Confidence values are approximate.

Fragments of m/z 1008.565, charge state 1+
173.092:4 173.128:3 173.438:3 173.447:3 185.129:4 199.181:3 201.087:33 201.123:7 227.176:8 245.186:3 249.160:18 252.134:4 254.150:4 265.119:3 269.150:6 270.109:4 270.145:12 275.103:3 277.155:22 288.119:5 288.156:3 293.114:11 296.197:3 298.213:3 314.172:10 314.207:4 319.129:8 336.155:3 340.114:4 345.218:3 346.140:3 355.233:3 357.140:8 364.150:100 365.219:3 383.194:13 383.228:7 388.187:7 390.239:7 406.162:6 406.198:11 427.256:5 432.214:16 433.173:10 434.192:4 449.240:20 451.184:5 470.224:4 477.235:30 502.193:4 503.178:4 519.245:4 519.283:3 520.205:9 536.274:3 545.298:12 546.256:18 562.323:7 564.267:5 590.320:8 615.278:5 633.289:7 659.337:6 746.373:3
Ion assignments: 173.092 is a2 | 201.087 is b2 | 227.176 is y2-H2O | 245.186 is y2 | 270.145 is int LSS-H2O | 288.156 is int LSS | 314.207 is y3-H2O | 336.155 is a3 | 364.150 is b3 | 388.187 is int EYL-H2O | 390.239 is int YLL | 406.198 is int EYL | 449.240 is a4 | 477.235 is b4 | 519.283 is int EYLL | 562.323 is a5 | 590.320 is b5 | 659.337 is b6-H2O | 746.373 is b7-H2O
Peptide call: AEYLLSSLI
P(correct): 0.80
Other contenders: AEYILSSLI, 0.15

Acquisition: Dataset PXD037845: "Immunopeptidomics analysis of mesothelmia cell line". The origin of the sample is Homo sapiens. Enzyme field: none; sample not digested. Source instrument: Orbitrap Fusion.